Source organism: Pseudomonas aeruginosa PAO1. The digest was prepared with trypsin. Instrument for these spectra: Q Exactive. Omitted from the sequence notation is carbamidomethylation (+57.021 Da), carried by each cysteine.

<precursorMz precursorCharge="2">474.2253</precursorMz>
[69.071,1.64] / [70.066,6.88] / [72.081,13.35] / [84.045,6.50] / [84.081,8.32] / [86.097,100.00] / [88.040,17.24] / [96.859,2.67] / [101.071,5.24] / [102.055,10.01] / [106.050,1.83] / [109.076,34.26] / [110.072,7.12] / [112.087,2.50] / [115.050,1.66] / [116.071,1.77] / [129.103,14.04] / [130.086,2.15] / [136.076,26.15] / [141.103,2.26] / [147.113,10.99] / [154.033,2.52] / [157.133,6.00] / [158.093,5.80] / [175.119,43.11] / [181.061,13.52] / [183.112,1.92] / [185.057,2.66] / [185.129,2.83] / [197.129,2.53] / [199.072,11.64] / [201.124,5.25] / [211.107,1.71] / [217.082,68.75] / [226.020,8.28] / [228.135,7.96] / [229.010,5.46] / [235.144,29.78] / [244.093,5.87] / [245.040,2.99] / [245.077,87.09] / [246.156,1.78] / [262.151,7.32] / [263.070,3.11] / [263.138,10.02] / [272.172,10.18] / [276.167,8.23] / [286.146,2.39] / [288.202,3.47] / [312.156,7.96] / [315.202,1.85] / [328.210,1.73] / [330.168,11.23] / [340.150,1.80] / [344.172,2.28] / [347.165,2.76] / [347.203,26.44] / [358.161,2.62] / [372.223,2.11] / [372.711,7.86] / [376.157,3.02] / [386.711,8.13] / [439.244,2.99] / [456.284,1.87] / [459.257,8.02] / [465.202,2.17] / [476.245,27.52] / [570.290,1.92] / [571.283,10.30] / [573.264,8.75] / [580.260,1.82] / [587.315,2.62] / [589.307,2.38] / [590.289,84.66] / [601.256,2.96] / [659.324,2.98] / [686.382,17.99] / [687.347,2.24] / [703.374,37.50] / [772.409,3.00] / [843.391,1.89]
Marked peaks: 86.097 is imm(L/I); 245.077 is b2+; 590.289 is y5+; 217.082 is a2+; 175.119 is y1+; 703.374 is y6+; 476.245 is y4+; 347.203 is y3+; 88.040 is a1+; 330.168 is a3+; 102.055 is imm(E); 573.264 is y5-NH3+; 276.167 is y2+; 228.135 is IN internal; 84.045 is imm(E-H2O); 244.093 is NE internal; 158.093 is y1-NH3+; 358.161 is b3+; 112.087 is imm(R-NH3); 340.150 is b3-H2O+
Best hit: DEINEATR, 99%
PTMs: none
Mass error: +0.5 ppm
Share of listed intensity explained: 60%
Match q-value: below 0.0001
Species: Pseudomonas aeruginosa
Neutral mass: 946.436 Da
Probable second peptide in the scan: YVVQSGPAK, 2+, precursor 474.76. Ions: 147.113 is y1+; 263.138 is b2+; 315.202 is y3+; 372.223 is y4+; 459.257 is y5+; 587.315 is y6+; 686.382 is y7+